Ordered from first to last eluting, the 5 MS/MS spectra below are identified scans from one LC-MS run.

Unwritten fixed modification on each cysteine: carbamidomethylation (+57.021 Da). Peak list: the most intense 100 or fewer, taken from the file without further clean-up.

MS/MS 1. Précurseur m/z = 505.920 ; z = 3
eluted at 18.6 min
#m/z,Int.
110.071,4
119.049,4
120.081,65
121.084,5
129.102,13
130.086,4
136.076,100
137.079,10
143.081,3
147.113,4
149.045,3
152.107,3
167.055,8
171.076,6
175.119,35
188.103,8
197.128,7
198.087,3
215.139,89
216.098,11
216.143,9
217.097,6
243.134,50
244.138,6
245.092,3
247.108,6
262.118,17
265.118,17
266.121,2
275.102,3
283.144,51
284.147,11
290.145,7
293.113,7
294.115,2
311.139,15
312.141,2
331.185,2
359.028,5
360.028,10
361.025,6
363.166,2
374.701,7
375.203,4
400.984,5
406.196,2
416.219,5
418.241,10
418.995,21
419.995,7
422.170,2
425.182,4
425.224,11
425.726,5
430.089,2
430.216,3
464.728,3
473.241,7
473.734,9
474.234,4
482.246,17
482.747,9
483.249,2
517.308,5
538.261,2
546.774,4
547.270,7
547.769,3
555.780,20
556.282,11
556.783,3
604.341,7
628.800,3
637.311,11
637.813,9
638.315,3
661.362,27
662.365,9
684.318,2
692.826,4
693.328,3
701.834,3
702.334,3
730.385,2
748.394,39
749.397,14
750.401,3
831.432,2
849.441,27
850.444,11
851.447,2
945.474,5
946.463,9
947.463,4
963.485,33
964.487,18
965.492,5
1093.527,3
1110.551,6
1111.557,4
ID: LEYFNTSGSVKDR, 99%
Cleavages seen: 12 of 12
Taxon: Roseburia intestinalis
Neutral mass: 1514.738 Da
Annotation:
| m/z | ion |
|---|---|
| 175.119 | y1 |
| 290.145 | y2 |
| 418.241 | y3 |
| 517.308 | y4 |
| 604.341 | y5 |
| 661.362 | y6 |
| 331.185 | y6 2+ |
| 748.394 | y7 |
| 374.701 | y7 2+ |
| 849.441 | y8 |
| 425.224 | y8 2+ |
| 963.485 | y9 |
| 482.246 | y9 2+ |
| 1110.551 | y10 |
| 555.780 | y10 2+ |
| 637.311 | y11 2+ |
| 701.834 | y12 2+ |
| 243.134 | b2 |
| 406.196 | b3 |
| 730.385 | y7-H2O |
| 831.432 | y8-H2O |
| 416.219 | y8-H2O 2+ |
| 945.474 | y9-H2O |
| 946.463 | y9-NH3 |
| 473.241 | y9-H2O 2+ |
| 473.734 | y9-NH3 2+ |
| 1093.527 | y10-NH3 |
| 546.774 | y10-H2O 2+ |
| 547.270 | y10-NH3 2+ |
| 628.800 | y11-NH3 2+ |
| 692.826 | y12-H2O 2+ |
| 215.139 | a2 |
| 188.103 | int(NT-CO) |
| 198.087 | int(NT-H2O) |
| 216.098 | int(NT) |
| 262.118 | int(FN) |
| 265.118 | int(EY-CO) |
| 275.102 | int(EY-H2O) |
| 283.144 | int(YF-CO) |
| 293.113 | int(EY) |
| 311.139 | int(YF) |
| 363.166 | int(FNT) |
| 425.182 | int(YFN) |
| 120.081 | imm. F |
| 136.076 | imm. Y |
| 121.084 | imm. F 13C |
| 137.079 | imm. Y 13C |
| 216.143 | a2 13C |
| 244.138 | b2 13C |
| 266.121 | int(EY-CO) 13C |
| 284.147 | int(YF-CO) 13C |
| 294.115 | int(EY) 13C |
| 312.141 | int(YF) 13C |
| 375.203 | y7 2+ 13C |
| 425.726 | y8 2+ 13C |
| 474.234 | y9-NH3 2+ 13C |
| 482.747 | y9 2+ 13C |
| 483.249 | y9 2+ 13C2 |
| 547.769 | y10-NH3 2+ 13C |
| 556.282 | y10 2+ 13C |
| 556.783 | y10 2+ 13C2 |
| 637.813 | y11 2+ 13C |
| 638.315 | y11 2+ 13C2 |
| 662.365 | y6 13C |
| 693.328 | y12-H2O 2+ 13C |
| 702.334 | y12 2+ 13C |
| 749.397 | y7 13C |
| 750.401 | y7 13C2 |
| 850.444 | y8 13C |
| 851.447 | y8 13C2 |
| 947.463 | y9-NH3 13C |
| 964.487 | y9 13C |
| 965.492 | y9 13C2 |
| 1111.557 | y10 13C |

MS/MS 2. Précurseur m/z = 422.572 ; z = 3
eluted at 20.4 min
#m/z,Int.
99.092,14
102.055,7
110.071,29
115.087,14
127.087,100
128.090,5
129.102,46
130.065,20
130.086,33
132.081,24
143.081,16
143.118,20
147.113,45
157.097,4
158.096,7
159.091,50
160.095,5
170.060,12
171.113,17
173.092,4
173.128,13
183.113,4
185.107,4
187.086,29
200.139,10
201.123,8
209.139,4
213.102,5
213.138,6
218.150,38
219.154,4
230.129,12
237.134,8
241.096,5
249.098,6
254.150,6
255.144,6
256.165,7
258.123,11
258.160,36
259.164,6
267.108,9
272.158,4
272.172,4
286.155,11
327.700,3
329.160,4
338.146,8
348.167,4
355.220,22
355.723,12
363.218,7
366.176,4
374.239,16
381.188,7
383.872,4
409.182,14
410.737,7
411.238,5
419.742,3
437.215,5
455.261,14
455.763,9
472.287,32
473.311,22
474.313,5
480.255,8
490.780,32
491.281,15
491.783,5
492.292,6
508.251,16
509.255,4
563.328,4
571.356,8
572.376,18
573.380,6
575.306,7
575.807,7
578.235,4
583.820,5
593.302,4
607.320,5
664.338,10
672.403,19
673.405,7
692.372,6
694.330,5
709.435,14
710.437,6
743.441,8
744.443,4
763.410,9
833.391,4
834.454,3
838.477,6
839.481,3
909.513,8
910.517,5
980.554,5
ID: VWAAEHVVGVAK, 99%
Cleavages seen: 10 of 11
Taxon: Roseburia intestinalis
Neutral mass: 1264.694 Da
Annotation:
| m/z | ion |
|---|---|
| 147.113 | y1 |
| 218.150 | y2 |
| 374.239 | y4 |
| 473.311 | y5 |
| 572.376 | y6 |
| 709.435 | y7 |
| 355.220 | y7 2+ |
| 838.477 | y8 |
| 419.742 | y8 2+ |
| 909.513 | y9 |
| 455.261 | y9 2+ |
| 980.554 | y10 |
| 490.780 | y10 2+ |
| 583.820 | y11 2+ |
| 286.155 | b2 |
| 694.330 | b6 |
| 129.102 | y1-H2O |
| 130.086 | y1-NH3 |
| 200.139 | y2-H2O |
| 201.123 | y2-NH3 |
| 410.737 | y8-H2O 2+ |
| 575.306 | y11-NH3 2+ |
| 258.160 | a2 |
| 256.165 | int(VVG) |
| 329.160 | int(WAA) |
| 338.146 | int(AEH) |
| 348.167 | int(EHV-H2O) |
| 366.176 | int(EHV) |
| 409.182 | int(AAEH) |
| 437.215 | int(AEHV) |
| 102.055 | imm. E |
| 110.071 | imm. H |
| 159.091 | imm. W |
| 160.095 | imm. W 13C |
| 219.154 | y2 13C |
| 259.164 | a2 13C |
| 355.723 | y7 2+ 13C |
| 411.238 | y8-H2O 2+ 13C |
| 455.763 | y9 2+ 13C |
| 474.313 | y5 13C |
| 491.281 | y10 2+ 13C |
| 491.783 | y10 2+ 13C2 |
| 573.380 | y6 13C |
| 575.807 | y11-NH3 2+ 13C |
| 710.437 | y7 13C |
| 839.481 | y8 13C |
| 910.517 | y9 13C |
Likely interfering peptide: VATVSLPR (2+, m/z 421.76): b2 171.113, b3 272.158, y2 272.172, y4 472.287, y5 571.356, y6 672.403, y7 743.441

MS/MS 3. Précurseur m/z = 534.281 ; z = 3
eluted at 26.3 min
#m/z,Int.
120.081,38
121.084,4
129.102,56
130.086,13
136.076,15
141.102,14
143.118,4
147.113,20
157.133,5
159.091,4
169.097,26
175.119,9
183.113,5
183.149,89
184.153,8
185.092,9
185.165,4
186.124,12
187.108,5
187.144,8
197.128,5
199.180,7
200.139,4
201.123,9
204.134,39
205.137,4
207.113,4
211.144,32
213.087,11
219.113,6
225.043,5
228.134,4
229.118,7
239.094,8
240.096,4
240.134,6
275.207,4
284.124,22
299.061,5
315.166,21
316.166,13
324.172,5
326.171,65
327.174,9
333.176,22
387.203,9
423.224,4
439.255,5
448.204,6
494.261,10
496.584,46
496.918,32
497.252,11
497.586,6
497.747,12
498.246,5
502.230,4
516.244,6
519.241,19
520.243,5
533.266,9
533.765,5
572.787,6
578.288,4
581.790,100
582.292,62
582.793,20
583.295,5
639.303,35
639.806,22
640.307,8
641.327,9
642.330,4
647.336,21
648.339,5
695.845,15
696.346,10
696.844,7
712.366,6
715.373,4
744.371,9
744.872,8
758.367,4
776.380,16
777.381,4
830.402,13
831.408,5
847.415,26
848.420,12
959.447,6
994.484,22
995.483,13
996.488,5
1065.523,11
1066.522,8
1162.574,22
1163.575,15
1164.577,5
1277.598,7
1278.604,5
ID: IPLDPAFAEKADEGK, 99%
Cleavages seen: 14 of 14
Taxon: Roseburia intestinalis
Neutral mass: 1599.821 Da
Annotation:
| m/z | ion |
|---|---|
| 147.113 | y1 |
| 204.134 | y2 |
| 333.176 | y3 |
| 448.204 | y4 |
| 519.241 | y5 |
| 647.336 | y6 |
| 324.172 | y6 2+ |
| 776.380 | y7 |
| 847.415 | y8 |
| 994.484 | y9 |
| 497.747 | y9 2+ |
| 1065.523 | y10 |
| 1162.574 | y11 |
| 581.790 | y11 2+ |
| 1277.598 | y12 |
| 639.303 | y12 2+ |
| 695.845 | y13 2+ |
| 744.371 | y14 2+ |
| 496.584 | y14 3+ |
| 211.144 | b2 |
| 439.255 | b4 |
| 129.102 | y1-H2O |
| 130.086 | y1-NH3 |
| 186.124 | y2-H2O |
| 187.108 | y2-NH3 |
| 315.166 | y3-H2O |
| 758.367 | y7-H2O |
| 572.787 | y11-H2O 2+ |
| 183.149 | a2 |
| 141.102 | int(PA-CO) |
| 169.097 | int(PA) |
| 185.092 | int(DP-CO) |
| 200.139 | int(KA) |
| 201.123 | int(LD-CO) |
| 213.087 | int(DP) |
| 219.113 | int(AF) |
| 229.118 | int(LD) |
| 284.124 | int(DPA) |
| 316.166 | int(PAF) |
| 326.171 | int(PLD) |
| 387.203 | int(PAFA) |
| 423.224 | int(PLDP) |
| 494.261 | int(PLDPA) |
| 516.244 | int(PAFAE) |
| 641.327 | int(PLDPAF) |
| 120.081 | imm. F |
| 121.084 | imm. F 13C |
| 184.153 | a2 13C |
| 205.137 | y2 13C |
| 327.174 | int(PLD) 13C |
| 496.918 | y14 3+ 13C |
| 497.252 | y14 3+ 13C2 |
| 497.586 | y14 3+ 13C3 |
| 498.246 | y9 2+ 13C |
| 520.243 | y5 13C |
| 582.292 | y11 2+ 13C |
| 582.793 | y11 2+ 13C2 |
| 583.295 | y11 2+ 13C3 |
| 639.806 | y12 2+ 13C |
| 640.307 | y12 2+ 13C2 |
| 642.330 | int(PLDPAF) 13C |
| 648.339 | y6 13C |
| 696.346 | y13 2+ 13C |
| 696.844 | y13 2+ 13C2 |
| 744.872 | y14 2+ 13C |
| 777.381 | y7 13C |
| 848.420 | y8 13C |
| 995.483 | y9 13C |
| 996.488 | y9 13C2 |
| 1066.522 | y10 13C |
| 1163.575 | y11 13C |
| 1164.577 | y11 13C2 |
| 1278.604 | y12 13C |

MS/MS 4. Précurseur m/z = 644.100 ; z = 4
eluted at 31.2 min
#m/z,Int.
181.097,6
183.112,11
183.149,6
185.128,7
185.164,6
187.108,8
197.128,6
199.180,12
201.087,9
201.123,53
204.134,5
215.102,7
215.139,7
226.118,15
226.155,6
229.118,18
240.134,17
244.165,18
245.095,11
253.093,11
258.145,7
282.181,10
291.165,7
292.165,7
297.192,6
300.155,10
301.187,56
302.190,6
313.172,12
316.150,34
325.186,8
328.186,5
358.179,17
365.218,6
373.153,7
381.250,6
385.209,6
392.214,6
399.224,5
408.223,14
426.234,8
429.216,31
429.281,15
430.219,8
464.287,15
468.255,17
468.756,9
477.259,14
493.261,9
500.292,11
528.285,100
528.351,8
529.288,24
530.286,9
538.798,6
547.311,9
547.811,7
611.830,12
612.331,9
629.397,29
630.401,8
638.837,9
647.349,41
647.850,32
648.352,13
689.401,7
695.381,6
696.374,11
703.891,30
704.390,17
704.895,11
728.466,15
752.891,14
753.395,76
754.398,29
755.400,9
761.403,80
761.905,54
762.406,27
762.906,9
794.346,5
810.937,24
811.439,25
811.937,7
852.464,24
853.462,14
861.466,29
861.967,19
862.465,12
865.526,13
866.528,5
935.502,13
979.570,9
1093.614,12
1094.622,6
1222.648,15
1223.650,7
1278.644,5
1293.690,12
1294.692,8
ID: M[Oxidation]PIAVPAGVTVDIAENNHVTVKGPK, 99%
Cleavages seen: 21 of 24
Taxon: Roseburia intestinalis
Neutral mass: 2572.371 Da
Annotation:
| m/z | ion |
|---|---|
| 244.165 | y2 |
| 301.187 | y3 |
| 429.281 | y4 |
| 528.351 | y5 |
| 629.397 | y6 |
| 728.466 | y7 |
| 865.526 | y8 |
| 979.570 | y9 |
| 1093.614 | y10 |
| 547.311 | y10 2+ |
| 1222.648 | y11 |
| 611.830 | y11 2+ |
| 408.223 | y11 3+ |
| 1293.690 | y12 |
| 647.349 | y12 2+ |
| 703.891 | y13 2+ |
| 761.403 | y14 2+ |
| 810.937 | y15 2+ |
| 861.466 | y16 2+ |
| 245.095 | b2 |
| 358.179 | b3 |
| 429.216 | b4 |
| 528.285 | b5 |
| 696.374 | b7 |
| 753.395 | b8 |
| 852.464 | b9 |
| 226.155 | y2-H2O |
| 538.798 | y10-NH3 2+ |
| 638.837 | y12-NH3 2+ |
| 695.381 | y13-NH3 2+ |
| 752.891 | y14-NH3 2+ |
| 181.097 | b2-CH4SO |
| 365.218 | b4-CH4SO |
| 464.287 | b5-CH4SO |
| 689.401 | b8-CH4SO |
| 935.502 | b10-H2O |
| 500.292 | a5 |
| 183.112 | int(VT-H2O) |
| 185.128 | int(IA) |
| 187.108 | int(VD-CO) |
| 197.128 | int(VP) |
| 201.087 | int(AE) |
| 201.123 | int(VT) |
| 215.102 | int(VD) |
| 226.118 | int(PAG) |
| 229.118 | int(DI) |
| 240.134 | int(GVT-H2O) |
| 258.145 | int(GVT) |
| 282.181 | int(PIA) |
| 300.155 | int(DIA) |
| 316.150 | int(TVD) |
| 325.186 | int(VPAG) |
| 328.186 | int(VDI) |
| 381.250 | int(PIAV) |
| 399.224 | int(VDIA) |
| 426.234 | int(PAGVT) |
| 302.190 | y3 13C |
| 430.219 | b4 13C |
| 529.288 | b5 13C |
| 530.286 | b5 13C2 |
| 547.811 | y10 2+ 13C |
| 612.331 | y11 2+ 13C |
| 630.401 | y6 13C |
| 647.850 | y12 2+ 13C |
| 648.352 | y12 2+ 13C2 |
| 704.390 | y13 2+ 13C |
| 704.895 | y13 2+ 13C2 |
| 754.398 | b8 13C |
| 755.400 | b8 13C2 |
| 761.905 | y14 2+ 13C |
| 762.406 | y14 2+ 13C2 |
| 762.906 | y14 2+ 13C3 |
| 811.439 | y15 2+ 13C |
| 811.937 | y15 2+ 13C2 |
| 853.462 | b9 13C |
| 861.967 | y16 2+ 13C |
| 862.465 | y16 2+ 13C2 |
| 866.528 | y8 13C |
| 1094.622 | y10 13C |
| 1223.650 | y11 13C |
| 1294.692 | y12 13C |

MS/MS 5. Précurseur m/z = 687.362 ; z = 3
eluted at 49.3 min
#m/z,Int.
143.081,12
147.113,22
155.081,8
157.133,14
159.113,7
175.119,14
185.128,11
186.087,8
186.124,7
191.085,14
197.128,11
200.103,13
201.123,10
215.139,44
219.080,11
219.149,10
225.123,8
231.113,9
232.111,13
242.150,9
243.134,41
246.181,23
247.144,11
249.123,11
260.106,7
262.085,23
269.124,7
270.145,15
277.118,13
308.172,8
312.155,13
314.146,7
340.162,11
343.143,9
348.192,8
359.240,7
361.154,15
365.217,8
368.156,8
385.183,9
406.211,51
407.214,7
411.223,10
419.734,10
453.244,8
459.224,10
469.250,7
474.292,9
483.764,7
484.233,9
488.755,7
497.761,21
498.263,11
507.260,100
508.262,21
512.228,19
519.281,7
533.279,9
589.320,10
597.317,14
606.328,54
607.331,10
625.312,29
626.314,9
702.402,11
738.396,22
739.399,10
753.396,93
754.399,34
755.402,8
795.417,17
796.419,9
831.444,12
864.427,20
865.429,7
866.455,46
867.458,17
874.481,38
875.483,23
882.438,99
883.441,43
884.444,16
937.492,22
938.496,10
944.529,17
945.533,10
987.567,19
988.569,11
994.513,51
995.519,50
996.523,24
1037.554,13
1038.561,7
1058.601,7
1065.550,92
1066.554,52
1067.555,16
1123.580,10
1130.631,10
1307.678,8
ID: SMVGHLLGAAGAIEFVTCVK, 99%
Cleavages seen: 16 of 19
Taxon: Roseburia intestinalis
Neutral mass: 2059.064 Da
Annotation:
| m/z | ion |
|---|---|
| 147.113 | y1 |
| 246.181 | y2 |
| 406.211 | y3 |
| 507.260 | y4 |
| 606.328 | y5 |
| 753.396 | y6 |
| 882.438 | y7 |
| 1123.580 | y10 |
| 219.080 | b2 |
| 512.228 | b5 |
| 625.312 | b6 |
| 738.396 | b7 |
| 795.417 | b8 |
| 866.455 | b9 |
| 937.492 | b10 |
| 469.250 | b10 2+ |
| 994.513 | b11 |
| 497.761 | b11 2+ |
| 1065.550 | b12 |
| 533.279 | b12 2+ |
| 1307.678 | b14 |
| 864.427 | y7-H2O |
| 488.755 | b11-H2O 2+ |
| 191.085 | a2 |
| 484.233 | a5 |
| 597.317 | a6 |
| 1037.554 | a12 |
| 143.081 | int(AA) |
| 157.133 | int(AI-CO) |
| 185.128 | int(AI) |
| 200.103 | int(GAA) |
| 201.123 | int(VT) |
| 215.139 | int(IE-CO) |
| 219.149 | int(FV-CO) |
| 225.123 | int(IE-H2O) |
| 232.111 | int(CV-CO) |
| 242.150 | int(LGA) |
| 243.134 | int(IE) |
| 247.144 | int(FV) |
| 249.123 | int(EF-CO) |
| 260.106 | int(CV) |
| 262.085 | int(TC) |
| 277.118 | int(EF) |
| 308.172 | int(GHL) |
| 343.143 | int(VTC-H2O) |
| 348.192 | int(FVT) |
| 361.154 | int(VTC) |
| 407.214 | y3 13C |
| 498.263 | b11 2+ 13C |
| 508.262 | y4 13C |
| 607.331 | y5 13C |
| 626.314 | b6 13C |
| 739.399 | b7 13C |
| 754.399 | y6 13C |
| 755.402 | y6 13C2 |
| 796.419 | b8 13C |
| 865.429 | y7-H2O 13C |
| 867.458 | b9 13C |
| 883.441 | y7 13C |
| 884.444 | y7 13C2 |
| 938.496 | b10 13C |
| 995.519 | b11 13C |
| 996.523 | b11 13C2 |
| 1038.561 | a12 13C |
| 1066.554 | b12 13C |
| 1067.555 | b12 13C2 |

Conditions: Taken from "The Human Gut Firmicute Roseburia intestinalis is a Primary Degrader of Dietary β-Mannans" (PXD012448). Source species: Roseburia intestinalis L1-82. Sample conditions: strain: L1-82; genome: PRJNA30005; medium: YCFA with 0.5% glucose; time: mid-exponential phase. Peptides were produced with trypsin as the protease. Spectra were acquired by HCD fragmentation; the instrument was Q Exactive.